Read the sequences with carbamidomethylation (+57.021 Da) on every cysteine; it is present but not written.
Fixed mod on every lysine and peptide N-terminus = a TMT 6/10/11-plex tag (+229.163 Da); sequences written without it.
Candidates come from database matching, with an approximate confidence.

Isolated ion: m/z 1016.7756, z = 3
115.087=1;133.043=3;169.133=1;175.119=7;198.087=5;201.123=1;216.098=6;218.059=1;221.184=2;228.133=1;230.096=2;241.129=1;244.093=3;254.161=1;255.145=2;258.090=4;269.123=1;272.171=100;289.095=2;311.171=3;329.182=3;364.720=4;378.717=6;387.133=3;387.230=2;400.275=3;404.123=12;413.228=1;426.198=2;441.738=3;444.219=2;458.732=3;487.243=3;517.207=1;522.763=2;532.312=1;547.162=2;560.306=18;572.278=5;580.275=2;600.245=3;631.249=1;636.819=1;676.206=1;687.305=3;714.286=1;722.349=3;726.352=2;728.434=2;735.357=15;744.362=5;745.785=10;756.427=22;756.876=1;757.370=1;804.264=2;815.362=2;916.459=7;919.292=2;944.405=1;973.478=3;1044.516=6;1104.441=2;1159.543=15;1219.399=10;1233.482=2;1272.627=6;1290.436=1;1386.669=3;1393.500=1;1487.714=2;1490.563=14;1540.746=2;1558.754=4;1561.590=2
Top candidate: GLCPVCGADLNTAPCECEQDQGDPR, 99%
Modifications: only the fixed ones
Chemical formula: C118[13C]4H195N36[15N]O46S4
Calculated monoisotopic mass: 3047.3044 Da
Precursor mass error: +0.2 ppm
Precursor neutral mass: 3047.305 Da
Residues the ladder does not order: G1-L2, P4-V5, G22-D23
Peaks accounted for: 133.04 is Imm-C(cam); 175.12 is y1; 198.09 is internal-NT-H2O; 216.10 is internal-NT; 218.06 is internal-CG; 228.13 is internal-LN; 230.10 is internal-CP-CO; 244.09 is internal-QD; 254.16 is y2-H2O; 255.15 is y2-NH3; 258.09 is internal-CP; 272.17 is y2; 289.10 is internal-CGA; 311.17 is internal-LNT-H2O; 329.18 is internal-LNT; 387.13 is internal-PCE; 400.28 is b2; 404.12 is internal-CGAD; 444.22 is y4; 532.31 is a3; 547.16 is internal-PCEC; 560.31 is b3; 572.28 is y5; 600.25 is internal-PVCGAD; 676.21 is internal-PCECE; 687.31 is y6; 728.43 is a5; 745.79 is y12^2; 756.43 is b5; 804.26 is internal-PCECEQ; 815.36 is y7; 916.46 is b6; 944.41 is y8; 973.48 is b7; 1044.52 is b8; 1104.44 is y9; 1159.54 is b9; 1233.48 is y10; 1272.63 is b10; 1386.67 is b11; 1393.50 is y11; 1487.71 is b12; 1490.56 is y12; 1540.75 is b13-H2O; 1558.75 is b13; 1561.59 is y13

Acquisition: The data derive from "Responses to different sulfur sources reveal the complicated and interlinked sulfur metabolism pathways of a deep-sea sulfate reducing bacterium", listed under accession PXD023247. The origin of the sample is Oceanidesulfovibrio marinus. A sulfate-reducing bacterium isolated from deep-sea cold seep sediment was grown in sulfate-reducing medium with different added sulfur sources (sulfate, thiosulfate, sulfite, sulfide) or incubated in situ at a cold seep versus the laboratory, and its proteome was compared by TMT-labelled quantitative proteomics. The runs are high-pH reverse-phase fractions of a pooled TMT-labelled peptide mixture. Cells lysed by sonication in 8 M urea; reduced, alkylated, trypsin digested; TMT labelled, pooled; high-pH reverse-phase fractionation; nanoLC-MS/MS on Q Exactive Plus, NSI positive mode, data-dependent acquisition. Experimental condition: run type: fraction series; strain: CS1; material: cells. For digestion, trypsin was used. How were the spectra acquired? On Q Exactive Plus, using HCD.